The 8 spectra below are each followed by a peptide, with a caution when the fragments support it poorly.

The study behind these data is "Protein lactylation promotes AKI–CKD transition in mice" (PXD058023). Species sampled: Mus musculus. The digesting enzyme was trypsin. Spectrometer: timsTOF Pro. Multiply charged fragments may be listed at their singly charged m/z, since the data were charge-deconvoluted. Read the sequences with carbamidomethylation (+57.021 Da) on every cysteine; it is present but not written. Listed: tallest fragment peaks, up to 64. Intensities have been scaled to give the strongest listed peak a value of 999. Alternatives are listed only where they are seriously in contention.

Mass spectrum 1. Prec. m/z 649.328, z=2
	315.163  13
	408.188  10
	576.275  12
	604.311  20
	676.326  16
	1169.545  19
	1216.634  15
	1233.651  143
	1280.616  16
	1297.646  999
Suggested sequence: KGEDFVK[hydroxyisobutyryl]NM[Oxidation]K (confidence 40%)
Measured neutral mass: 1296.641 Da
Peak annotations:
ion	m/z
precursor	1297.65
y4-H2O	604.31
y9	1169.55
b6	676.33
b3	315.16
b9 2+	576.28
y3	408.19

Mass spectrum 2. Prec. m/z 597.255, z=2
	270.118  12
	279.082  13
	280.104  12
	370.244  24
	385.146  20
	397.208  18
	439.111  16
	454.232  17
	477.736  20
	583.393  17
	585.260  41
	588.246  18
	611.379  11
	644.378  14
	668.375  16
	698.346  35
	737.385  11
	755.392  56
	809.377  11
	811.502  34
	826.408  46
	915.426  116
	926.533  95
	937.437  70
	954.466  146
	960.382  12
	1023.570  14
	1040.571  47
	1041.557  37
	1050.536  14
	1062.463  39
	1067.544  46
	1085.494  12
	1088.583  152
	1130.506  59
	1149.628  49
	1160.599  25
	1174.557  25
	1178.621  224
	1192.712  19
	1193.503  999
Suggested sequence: MM[Oxidation]CSK[hydroxyisobutyryl]GYSK (confidence 30%) or M[Oxidation]MCSK[hydroxyisobutyryl]GYSK (confidence 5%)
Measured neutral mass: 1192.495 Da
Peak annotations (first sequence):
ion	m/z
precursor	1193.50
y7	915.43
y6	755.39
y8	1062.46
y3	397.21
precursor-H2O 2+	588.25
y4	454.23
b3	439.11
b2	279.08
y6-H2O	737.39

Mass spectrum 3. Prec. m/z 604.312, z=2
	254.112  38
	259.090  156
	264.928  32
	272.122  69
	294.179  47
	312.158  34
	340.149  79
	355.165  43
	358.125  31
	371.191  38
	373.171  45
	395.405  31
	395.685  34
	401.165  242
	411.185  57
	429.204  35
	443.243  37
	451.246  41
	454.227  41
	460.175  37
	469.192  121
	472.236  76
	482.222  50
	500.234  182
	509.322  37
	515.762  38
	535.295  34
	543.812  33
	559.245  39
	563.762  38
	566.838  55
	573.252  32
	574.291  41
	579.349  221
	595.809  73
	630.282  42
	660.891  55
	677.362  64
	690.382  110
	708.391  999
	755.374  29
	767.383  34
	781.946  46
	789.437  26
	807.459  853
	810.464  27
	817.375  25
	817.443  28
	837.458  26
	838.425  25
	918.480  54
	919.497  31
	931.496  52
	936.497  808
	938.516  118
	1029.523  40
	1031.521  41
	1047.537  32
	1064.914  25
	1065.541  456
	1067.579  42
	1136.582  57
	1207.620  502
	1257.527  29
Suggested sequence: AAEEVEAK[hydroxyisobutyryl]FK (confidence 90%)
Share of listed intensity explained: 72%
Measured neutral mass: 1206.609 Da
Peak annotations:
ion	m/z
y5	708.39
y6	807.46
y7	936.50
precursor	1207.62
y8	1065.54
b4	401.17
y4	579.35
b5	500.23
internal-EE	259.09
y5-H2O	690.38
a5	472.24
b3	272.12
y9	1136.58
y7-H2O	918.48
b5-H2O	482.22
y2	294.18
a4	373.17
b3-H2O	254.11
y8-H2O	1047.54

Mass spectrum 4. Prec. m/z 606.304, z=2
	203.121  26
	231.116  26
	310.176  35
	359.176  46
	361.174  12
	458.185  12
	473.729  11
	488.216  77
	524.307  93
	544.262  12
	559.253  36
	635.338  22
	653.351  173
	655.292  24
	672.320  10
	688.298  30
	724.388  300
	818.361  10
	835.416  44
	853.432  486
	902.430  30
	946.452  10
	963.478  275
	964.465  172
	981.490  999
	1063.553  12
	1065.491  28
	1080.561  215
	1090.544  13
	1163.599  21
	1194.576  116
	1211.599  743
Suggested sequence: MVQEAEK[hydroxyisobutyryl]YK (confidence 90%)
Share of listed intensity explained: 94%
Measured neutral mass: 1210.593 Da
Peak annotations:
ion	m/z
y7	981.49
precursor	1211.60
y6	853.43
y5	724.39
y7-H2O	963.48
y8	1080.56
y4	653.35
y7-NH3	964.47
y3	524.31
b4	488.22
b3	359.18
y6-H2O	835.42
b5	559.25
y2	310.18
b6	688.30
b7	902.43
b8	1065.49
a2	203.12
b2	231.12
y4-H2O	635.34
internal-EAEK[hydroxyisobutyryl]	544.26
internal-QEAE	458.19

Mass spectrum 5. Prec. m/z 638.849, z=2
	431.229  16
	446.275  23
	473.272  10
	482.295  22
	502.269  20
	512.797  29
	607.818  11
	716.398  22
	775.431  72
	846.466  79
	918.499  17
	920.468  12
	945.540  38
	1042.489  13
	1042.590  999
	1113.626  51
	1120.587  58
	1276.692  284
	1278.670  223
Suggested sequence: YAPVAK[hydroxyisobutyryl]DLASR (confidence 90%)
Share of listed intensity explained: 83%
Measured neutral mass: 1275.683 Da
Peak annotations:
ion	m/z
y9	1042.59
precursor	1276.69
y7	846.47
y6	775.43
y10	1113.63
y8	945.54
y9-H2O 2+	512.80
y4	446.28
b6	716.40
internal-PVAK[hydroxyisobutyryl]	482.30
b5	502.27
b4	431.23
y8 2+	473.27

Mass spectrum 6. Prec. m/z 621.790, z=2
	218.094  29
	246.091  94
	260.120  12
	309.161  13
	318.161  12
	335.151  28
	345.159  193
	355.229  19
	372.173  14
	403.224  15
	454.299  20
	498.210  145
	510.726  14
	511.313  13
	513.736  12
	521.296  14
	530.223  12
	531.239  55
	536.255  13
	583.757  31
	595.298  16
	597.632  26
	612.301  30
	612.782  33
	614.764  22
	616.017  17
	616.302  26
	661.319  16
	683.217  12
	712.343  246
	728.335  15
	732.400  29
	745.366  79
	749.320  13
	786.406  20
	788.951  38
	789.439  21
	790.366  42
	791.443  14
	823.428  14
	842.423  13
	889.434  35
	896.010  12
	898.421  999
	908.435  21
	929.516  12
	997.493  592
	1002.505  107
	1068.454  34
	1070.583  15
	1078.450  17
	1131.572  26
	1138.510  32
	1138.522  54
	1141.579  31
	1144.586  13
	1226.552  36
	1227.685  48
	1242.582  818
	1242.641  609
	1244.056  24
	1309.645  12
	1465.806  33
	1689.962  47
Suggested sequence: NMVWK[hydroxyisobutyryl]YCR (confidence 90%)
Share of listed intensity explained: 66%
Measured neutral mass: 1241.565 Da
Peak annotations:
ion	m/z
y5	898.42
precursor	1242.58
y6	997.49
y4	712.34
b3	345.16
y3	498.21
b2	246.09
b5	745.37
b4	531.24
b7	1068.45
precursor-H2O 2+	612.78
a2	218.09
y2	335.15
b6	908.44
b5-NH3	728.34

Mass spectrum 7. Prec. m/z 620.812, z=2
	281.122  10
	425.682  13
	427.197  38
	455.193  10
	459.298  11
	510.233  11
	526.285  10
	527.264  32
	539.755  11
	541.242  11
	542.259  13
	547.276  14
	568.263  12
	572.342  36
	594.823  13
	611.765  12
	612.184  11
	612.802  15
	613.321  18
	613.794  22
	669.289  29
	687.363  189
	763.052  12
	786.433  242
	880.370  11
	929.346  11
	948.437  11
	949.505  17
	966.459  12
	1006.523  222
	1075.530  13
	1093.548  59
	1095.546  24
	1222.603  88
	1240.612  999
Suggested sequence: FSGYVDNPK[hydroxyisobutyryl]K (confidence 80%) or FSGYVDNPKK[hydroxyisobutyryl] (confidence 5%)
Measured neutral mass: 1239.609 Da
Peak annotations (first sequence):
ion	m/z
precursor	1240.61
y6	786.43
y8	1006.52
y5	687.36
y9	1093.55
a4	427.20
y4	572.34
b6	669.29
y7	949.51
y9 2+	547.28
y9-H2O	1075.53
b8	880.37
b4	455.19

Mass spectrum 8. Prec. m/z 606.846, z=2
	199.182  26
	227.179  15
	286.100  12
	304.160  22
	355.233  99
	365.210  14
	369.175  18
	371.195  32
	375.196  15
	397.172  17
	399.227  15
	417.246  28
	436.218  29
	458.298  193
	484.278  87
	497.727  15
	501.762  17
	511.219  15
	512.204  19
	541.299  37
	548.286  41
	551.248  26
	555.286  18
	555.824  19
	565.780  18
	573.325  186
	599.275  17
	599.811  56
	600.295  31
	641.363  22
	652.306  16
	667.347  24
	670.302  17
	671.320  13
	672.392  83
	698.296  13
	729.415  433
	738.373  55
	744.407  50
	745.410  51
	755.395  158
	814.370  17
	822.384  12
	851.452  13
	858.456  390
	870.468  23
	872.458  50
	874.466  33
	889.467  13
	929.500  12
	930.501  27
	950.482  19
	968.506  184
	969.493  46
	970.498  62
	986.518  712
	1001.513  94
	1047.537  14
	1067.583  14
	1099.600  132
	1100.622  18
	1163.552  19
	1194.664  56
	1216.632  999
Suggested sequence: ILQEGVDPK[hydroxyisobutyryl]K (confidence 60%) or ILQEGVDPKK[hydroxyisobutyryl] (confidence 25%)
Measured neutral mass: 1211.677 Da
Peak annotations (first sequence):
ion	m/z
y8	986.52
y6	729.42
y7	858.46
y3	458.30
y4	573.33
y8-H2O	968.51
b7	755.40
y9	1099.60
b3	355.23
b4	484.28
y5	672.39
b7-NH3	738.37
y8-NH3	969.49
b5	541.30
internal-LQE	371.20
a2	199.18
internal-GVDP	369.18
b2	227.18
y6 2+	365.21